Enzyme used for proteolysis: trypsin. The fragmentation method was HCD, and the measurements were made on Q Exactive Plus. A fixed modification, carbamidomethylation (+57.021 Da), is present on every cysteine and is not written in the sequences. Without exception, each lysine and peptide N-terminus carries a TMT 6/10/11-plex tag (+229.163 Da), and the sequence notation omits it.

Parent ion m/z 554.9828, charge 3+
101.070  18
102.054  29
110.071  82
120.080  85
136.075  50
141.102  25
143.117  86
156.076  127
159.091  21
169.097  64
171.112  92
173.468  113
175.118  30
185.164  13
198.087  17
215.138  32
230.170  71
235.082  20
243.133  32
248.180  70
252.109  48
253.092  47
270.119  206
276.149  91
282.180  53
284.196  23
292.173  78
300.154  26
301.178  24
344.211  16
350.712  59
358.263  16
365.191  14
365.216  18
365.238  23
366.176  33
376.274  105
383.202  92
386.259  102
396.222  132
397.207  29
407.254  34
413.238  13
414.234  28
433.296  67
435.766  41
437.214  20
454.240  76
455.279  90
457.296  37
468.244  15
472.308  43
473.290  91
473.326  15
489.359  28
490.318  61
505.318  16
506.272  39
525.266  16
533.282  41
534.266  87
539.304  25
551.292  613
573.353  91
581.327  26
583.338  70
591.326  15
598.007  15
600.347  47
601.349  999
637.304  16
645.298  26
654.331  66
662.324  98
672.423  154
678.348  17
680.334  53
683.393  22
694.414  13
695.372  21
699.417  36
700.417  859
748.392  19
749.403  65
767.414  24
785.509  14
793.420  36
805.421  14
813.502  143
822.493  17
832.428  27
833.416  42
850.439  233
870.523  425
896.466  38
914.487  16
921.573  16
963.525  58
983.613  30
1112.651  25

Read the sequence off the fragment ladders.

At charge 3+, a precursor m/z of 554.9828 gives a neutral mass of 1661.927 Da.

Reading from the C-terminal end, the y series starts at water plus a proton (19.018):
y1 156.076: +137.058 = H
y2 270.119: +114.043 = N
y3 383.202: +113.083 = L/I
y4 454.240: +71.038 = A
y5 551.292: +97.052 = P
y6 680.334: +129.042 = E
y7 793.420: +113.086 = L/I
y8 850.439: +57.019 = G
y9 963.525: +113.086 = L/I
Intact peptide (MH+) less the final y ion: 699.41 = an unread stretch

Reading the b ions from the N-terminus, with a proton (1.007) as the start:
b? 386.259: +385.252 = a gap consistent with R, or G + V, after taking off the terminal +229.16
b? 473.290: +87.031 = S
b? 601.349: +128.059 = Q
b? 700.417: +99.068 = V
b? 813.502: +113.085 = L/I
b? 870.523: +57.021 = G
b? 983.613: +113.090 = L/I
b? 1112.651: +129.038 = E

Partial sequence: (385.252 Da)SQVLGLEPALNH. Mass does not tell L from I, so L stands for either.

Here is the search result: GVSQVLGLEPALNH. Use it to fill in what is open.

- (tmt)-GV: calculated 385.253, observed 385.252
Peptide mass: 1661.930 Da (calculated).

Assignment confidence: high, 99%
Peaks accounted for: y1 = 156.076, y2 = 270.119, y3 = 383.202, y4 = 454.240, y5 = 551.292, y5^2+ = 276.149, y6 = 680.334, y7 = 793.420, y8 = 850.439, y9 = 963.525, b2 = 386.259, b3 = 473.290, b4 = 601.349, b5 = 700.417, b6 = 813.502, b7 = 870.523, b8 = 983.613, b9 = 1112.651, y2-H2O = 252.109, y2-NH3 = 253.092, y3-H2O = 365.191, y3-NH3 = 366.176, y4-NH3 = 437.214, y5-NH3 = 534.266, y6-H2O = 662.324, y8-H2O = 832.428, y8-NH3 = 833.416, b3-H2O = 455.279, b4-H2O = 583.338, b5-NH3 = 683.393, a2 = 358.263, a4 = 573.353, a5 = 672.423, a6 = 785.509, internal PA-CO = 141.102, internal LG-CO = 143.117, internal PA = 169.097, internal LG = 171.112, internal LE-CO = 215.138, internal LE = 243.133, internal PAL = 282.180, internal LGL = 284.196, internal GLE = 300.154, internal PALN = 396.222, internal GLEP = 397.207, internal LGLE = 413.238, internal VSQV = 414.234, imm(Q) = 101.070, imm(E) = 102.054, imm(H) = 110.071, cleaved tag = 230.170